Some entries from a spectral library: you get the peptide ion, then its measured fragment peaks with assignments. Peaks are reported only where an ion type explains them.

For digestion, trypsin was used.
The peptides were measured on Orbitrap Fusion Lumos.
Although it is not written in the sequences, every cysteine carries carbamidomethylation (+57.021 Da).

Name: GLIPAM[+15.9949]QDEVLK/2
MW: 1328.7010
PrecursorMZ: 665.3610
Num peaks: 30
129.102 150 y1-H2O
130.086 72 y1-NH3
141.102 73 int PA-CO
143.118 112 a2
147.113 145 y1
169.097 109 int PA
171.113 211 b2
199.181 52 int LI-CO
201.123 44 int EV-CO
227.176 33 int LI
229.118 36 int EV
260.197 110 y2
284.198 78 b3
316.133 90 int PAM[+15.9949]
444.191 39 int PAM[+15.9949]Q
488.309 60 y4
491.764 216 y9-CH4SO^2
515.250 47 y9-NH3^2
523.765 999 y9^2
559.217 72 int PAM[+15.9949]QD
603.337 72 y5
688.264 108 int PAM[+15.9949]QDE
727.387 61 b7
731.392 86 y6
814.434 115 y7-CH4SO
878.430 168 y7
885.463 104 y8-CH4SO
949.466 181 y8
982.521 525 y9-CH4SO
1046.519 759 y9
Estimated probability: 0.90